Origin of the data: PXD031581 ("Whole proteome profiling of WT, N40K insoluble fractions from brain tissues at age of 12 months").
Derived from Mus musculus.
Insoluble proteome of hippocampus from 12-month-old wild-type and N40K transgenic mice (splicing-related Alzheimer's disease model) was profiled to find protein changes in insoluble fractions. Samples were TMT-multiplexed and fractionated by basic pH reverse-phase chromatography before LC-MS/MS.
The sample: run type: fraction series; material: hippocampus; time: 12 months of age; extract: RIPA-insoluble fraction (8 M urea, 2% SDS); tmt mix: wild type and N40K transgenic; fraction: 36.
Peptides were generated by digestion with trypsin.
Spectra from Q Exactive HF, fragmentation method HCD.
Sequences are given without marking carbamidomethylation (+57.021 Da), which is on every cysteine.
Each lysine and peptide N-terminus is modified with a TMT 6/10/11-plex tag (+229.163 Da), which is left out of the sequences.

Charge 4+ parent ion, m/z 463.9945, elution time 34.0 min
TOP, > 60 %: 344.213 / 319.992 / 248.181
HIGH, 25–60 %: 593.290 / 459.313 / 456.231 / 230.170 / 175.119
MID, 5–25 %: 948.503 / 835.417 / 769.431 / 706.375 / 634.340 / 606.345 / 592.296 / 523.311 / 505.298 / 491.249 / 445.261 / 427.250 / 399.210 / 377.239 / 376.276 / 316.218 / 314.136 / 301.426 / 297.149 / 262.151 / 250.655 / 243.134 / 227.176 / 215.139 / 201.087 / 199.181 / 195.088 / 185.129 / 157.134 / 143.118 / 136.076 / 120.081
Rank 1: NM[Oxidation]TEALLELHGHSR
Confidence: confident, 99%
Modifications: oxidation on M2; Elemental formula: C75[13C]4H130N23[15N]O25S; Theoretical neutral mass: 1851.9464 Da; Precursor mass error: +1.3 ppm; Matched intensity: 44%; Bond coverage: 11 of 13; From protein: Coronin-2B (Coro2b, Q8BH44); Observed mass: 1851.949 Da; Residues whose order the peaks leave open: E4-L6
Annotation:
175.12 y_1
230.17 whole tag
262.15 y_2
297.15 y_5++
316.22 a_1
344.21 b_1
399.21 y_3
427.25 b_2-CH4SO
456.23 y_4
491.25 b_2
592.30 b_3
593.29 y_5
706.38 y_6
835.42 y_7
948.50 y_8